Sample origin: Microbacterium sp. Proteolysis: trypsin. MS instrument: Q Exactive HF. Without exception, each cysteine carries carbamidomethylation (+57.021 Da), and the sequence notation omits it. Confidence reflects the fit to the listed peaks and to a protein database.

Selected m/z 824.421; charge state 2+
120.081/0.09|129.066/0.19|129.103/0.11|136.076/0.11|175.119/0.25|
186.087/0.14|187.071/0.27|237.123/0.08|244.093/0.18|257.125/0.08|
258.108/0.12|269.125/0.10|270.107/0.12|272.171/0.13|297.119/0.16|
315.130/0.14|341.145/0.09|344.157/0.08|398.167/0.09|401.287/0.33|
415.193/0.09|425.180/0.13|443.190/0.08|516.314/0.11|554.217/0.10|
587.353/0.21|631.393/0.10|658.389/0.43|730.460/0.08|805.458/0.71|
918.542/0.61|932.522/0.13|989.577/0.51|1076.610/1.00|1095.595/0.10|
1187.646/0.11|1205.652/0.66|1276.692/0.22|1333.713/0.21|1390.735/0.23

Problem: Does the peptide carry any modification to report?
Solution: None.

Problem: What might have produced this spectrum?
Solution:
  AGEGGAESALFAADLLR | confident

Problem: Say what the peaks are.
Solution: 175.119 y1 | 401.287 y3 | 516.314 y4 | 587.353 y5 | 658.389 y6 | 805.458 y7 | 918.542 y8 | 989.577 y9 | 1076.610 y10 | 1205.652 y11 | 1276.692 y12 | 1333.713 y13 | 1390.735 y14 | 129.066 b2 | 258.108 b3 | 315.130 b4 | 443.190 b6 | 1187.646 y11-H2O | 297.119 b4-H2O | 425.180 b6-H2O | 554.217 b7-H2O | 415.193 a6 | 186.087 int. GGA | 187.071 int. GE | 244.093 int. GEG | 120.081 F immonium

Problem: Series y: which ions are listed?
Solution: y1, y3, y4, y5, y6, y7, y8, y9, y10, y11, y12, y13 and y14.

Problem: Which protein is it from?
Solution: Peptide chain release factor 1 (prfA, A0ACD4B258, Microbacterium maritypicum), residues 110 to 126.

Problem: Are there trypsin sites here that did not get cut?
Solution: None were missed.